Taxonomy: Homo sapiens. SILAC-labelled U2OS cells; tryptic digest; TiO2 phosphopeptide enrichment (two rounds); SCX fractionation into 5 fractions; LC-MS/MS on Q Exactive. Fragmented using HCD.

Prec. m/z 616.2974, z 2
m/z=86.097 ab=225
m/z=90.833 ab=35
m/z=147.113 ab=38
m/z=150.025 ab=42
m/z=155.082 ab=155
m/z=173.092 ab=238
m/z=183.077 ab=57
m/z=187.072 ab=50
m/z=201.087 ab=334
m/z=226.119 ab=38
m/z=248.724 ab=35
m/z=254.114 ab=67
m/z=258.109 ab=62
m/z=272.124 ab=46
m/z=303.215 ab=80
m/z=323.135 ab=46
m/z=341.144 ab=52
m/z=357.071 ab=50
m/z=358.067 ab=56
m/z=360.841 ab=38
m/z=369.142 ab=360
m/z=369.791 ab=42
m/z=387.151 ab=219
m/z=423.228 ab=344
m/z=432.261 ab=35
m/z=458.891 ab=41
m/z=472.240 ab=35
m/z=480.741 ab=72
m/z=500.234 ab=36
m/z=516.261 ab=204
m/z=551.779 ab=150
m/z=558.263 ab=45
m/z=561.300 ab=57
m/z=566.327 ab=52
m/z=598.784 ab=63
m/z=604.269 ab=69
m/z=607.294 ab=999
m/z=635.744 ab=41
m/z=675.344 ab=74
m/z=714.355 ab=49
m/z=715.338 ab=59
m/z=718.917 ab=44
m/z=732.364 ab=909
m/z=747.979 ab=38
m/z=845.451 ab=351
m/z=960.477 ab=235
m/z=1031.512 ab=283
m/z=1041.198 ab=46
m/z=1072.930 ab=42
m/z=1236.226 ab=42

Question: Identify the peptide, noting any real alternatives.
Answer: EAADLGNEERK [99%]

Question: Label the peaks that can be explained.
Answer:
y1	147.113
y2	303.215
y3	432.261
y4	561.300
y5	675.344
y6	732.364
y7	845.451
y7++	423.228
y8	960.477
y8++	480.741
y9	1031.512
y9++	516.261
y10++	551.779
b2	201.087
b3	272.124
b4	387.151
b5	500.234
y6-H2O	714.355
y6-NH3	715.338
b2-H2O	183.077
b3-H2O	254.114
b4-H2O	369.142
a2	173.092
a5	472.240
p-H2O++	607.294
internal-AD	187.072
internal-AAD	258.109
Imm-L/I	86.097